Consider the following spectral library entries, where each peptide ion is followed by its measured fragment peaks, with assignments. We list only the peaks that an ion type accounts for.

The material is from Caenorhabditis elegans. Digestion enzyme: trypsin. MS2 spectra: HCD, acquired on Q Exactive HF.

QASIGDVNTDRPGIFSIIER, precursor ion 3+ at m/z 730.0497
155.081 381 internal PG
172.108 320 a2
173.129 308 internal SI-CO
175.119 372 y1
182.092 346 b2-H2O
183.076 104 b2-NH3
183.113 87 internal SI-H2O
199.181 791 internal II-CO
200.103 320 b2
201.123 186 internal SI
227.175 113 internal II
243.136 62 internal IE
269.125 235 b3-H2O
270.108 101 b3-NH3
287.135 216 b3
594.350 334 y10²⁺
724.047 565 p-H2O³⁺
759.408 309 y13²⁺
808.944 642 y14²⁺
866.460 112 y15²⁺
885.965 106 y16-H2O²⁺
894.963 999 y16²⁺
951.507 228 y17²⁺
995.025 764 y18²⁺
Confidence: firm, 99%

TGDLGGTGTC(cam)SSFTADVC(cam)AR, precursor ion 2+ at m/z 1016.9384
159.076 91 b2
175.119 89 y1
216.097 52 internal GGT
246.155 176 y2
274.103 999 b3
406.187 431 y3
426.198 71 b5-H2O
444.208 60 b5
483.220 85 b6-H2O
505.256 537 y4
584.268 167 b7-H2O
602.279 83 b7
620.278 392 y5
691.316 359 y6
742.333 66 b9-H2O
792.368 414 y7
814.842 58 y16-H2O²⁺
871.378 62 y17-H2O²⁺
939.446 306 y8
1007.940 67 p-H2O²⁺
1026.469 429 y9
1113.500 491 y10
1273.527 578 y11
1374.580 281 y12
1431.591 889 y13
1532.639 252 y14
1589.669 250 y15
1628.671 59 y16-H2O
1646.698 523 y16
Confidence: firm, 99%

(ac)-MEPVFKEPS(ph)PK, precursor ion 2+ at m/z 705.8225
102.055 999 imm. E
129.102 170 y1-H2O
146.063 492 a1
169.134 685 internal PV-CO
174.058 636 b1
197.129 372 internal PV
244.166 374 y2
410.238 536 y4-H3PO4
505.790 781 y9-H3PO4²⁺
508.222 146 y4
554.776 159 y9²⁺
814.444 339 y7-H3PO4
903.430 137 b7
912.425 122 y7
1010.565 484 y9-H3PO4
Confidence: firm, 99%